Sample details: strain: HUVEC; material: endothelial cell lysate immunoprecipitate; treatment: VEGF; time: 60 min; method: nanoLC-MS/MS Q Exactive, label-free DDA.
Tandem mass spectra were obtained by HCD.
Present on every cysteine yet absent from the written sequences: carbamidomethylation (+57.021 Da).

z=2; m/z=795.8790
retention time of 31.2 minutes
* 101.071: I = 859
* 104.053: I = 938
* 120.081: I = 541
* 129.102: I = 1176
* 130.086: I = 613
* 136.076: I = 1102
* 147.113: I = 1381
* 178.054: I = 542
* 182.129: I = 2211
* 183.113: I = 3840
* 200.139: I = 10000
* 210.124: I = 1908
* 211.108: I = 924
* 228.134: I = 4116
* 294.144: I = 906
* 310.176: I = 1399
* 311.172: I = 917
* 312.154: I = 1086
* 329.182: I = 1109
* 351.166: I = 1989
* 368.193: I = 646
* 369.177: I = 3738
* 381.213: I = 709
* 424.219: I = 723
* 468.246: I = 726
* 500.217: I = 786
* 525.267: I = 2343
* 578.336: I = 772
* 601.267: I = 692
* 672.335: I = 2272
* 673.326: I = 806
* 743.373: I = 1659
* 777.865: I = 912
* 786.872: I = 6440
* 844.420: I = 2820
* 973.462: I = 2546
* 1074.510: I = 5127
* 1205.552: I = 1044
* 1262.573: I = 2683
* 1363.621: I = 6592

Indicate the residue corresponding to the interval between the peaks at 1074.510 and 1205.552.
A residue mass of 131.040, that of methionine (M), matches the observed gap of 131.042.

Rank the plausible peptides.
QVTGMTETAFGSAYK (confidence 99%)

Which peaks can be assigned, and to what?
y1+ = 147.113, y2+ = 310.176, y3+ = 381.213, y4+ = 468.246, y5+ = 525.267, y6+ = 672.335, y7+ = 743.373, y8+ = 844.420, y9+ = 973.462, y10+ = 1074.510, y11+ = 1205.552, y12+ = 1262.573, y13+ = 1363.621, b2+ = 228.134, b3+ = 329.182, y1-H2O+ = 129.102, y1-NH3+ = 130.086, b2-H2O+ = 210.124, b2-NH3+ = 211.108, b3-H2O+ = 311.172, b3-NH3+ = 312.154, b4-H2O+ = 368.193, b4-NH3+ = 369.177, b5-NH3+ = 500.217, b6-NH3+ = 601.267, a1+ = 101.071, a2+ = 200.139, p-H2O++ = 786.872, imm. M = 104.053, imm. F = 120.081, imm. Y = 136.076

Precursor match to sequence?
theoretical_mz=795.8771; error=+2.4 ppm.

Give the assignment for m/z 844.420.
Peak m/z 844.420 -> y8+: the last 8 residues (TAFGSAYK), charge 1+.

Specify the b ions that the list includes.
b2 and b3.